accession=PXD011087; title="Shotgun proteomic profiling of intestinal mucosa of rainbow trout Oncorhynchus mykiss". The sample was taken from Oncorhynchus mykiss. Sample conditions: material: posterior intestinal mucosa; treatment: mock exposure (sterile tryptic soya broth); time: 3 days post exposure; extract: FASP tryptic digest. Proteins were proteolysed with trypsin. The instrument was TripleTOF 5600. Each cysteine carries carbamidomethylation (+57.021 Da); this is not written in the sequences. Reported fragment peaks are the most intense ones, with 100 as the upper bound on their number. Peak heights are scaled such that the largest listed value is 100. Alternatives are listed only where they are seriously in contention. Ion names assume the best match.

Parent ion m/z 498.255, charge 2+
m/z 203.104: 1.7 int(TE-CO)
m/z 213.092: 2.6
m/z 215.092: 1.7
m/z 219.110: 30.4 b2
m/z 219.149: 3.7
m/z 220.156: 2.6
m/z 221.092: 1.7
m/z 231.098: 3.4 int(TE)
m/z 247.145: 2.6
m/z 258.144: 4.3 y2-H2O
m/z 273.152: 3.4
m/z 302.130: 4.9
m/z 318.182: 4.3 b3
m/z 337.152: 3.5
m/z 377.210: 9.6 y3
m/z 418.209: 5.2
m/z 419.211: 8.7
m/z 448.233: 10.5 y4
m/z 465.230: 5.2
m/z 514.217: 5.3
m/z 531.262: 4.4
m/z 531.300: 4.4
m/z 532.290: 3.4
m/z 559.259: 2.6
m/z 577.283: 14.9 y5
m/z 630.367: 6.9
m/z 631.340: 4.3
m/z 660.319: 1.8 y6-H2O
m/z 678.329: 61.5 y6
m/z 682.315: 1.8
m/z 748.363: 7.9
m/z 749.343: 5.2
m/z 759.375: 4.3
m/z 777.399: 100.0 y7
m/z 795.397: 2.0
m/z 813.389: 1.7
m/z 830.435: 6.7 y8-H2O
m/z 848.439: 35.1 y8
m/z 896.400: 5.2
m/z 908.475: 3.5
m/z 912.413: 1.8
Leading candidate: FAVTEATEK (confidence 0.99)
PTMs: none
Theoretical neutral mass: 994.4971 Da
Share of listed intensity explained: 72%
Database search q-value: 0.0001
Measured neutral mass: 994.495 Da
Residues the ladder does not order: T7-K9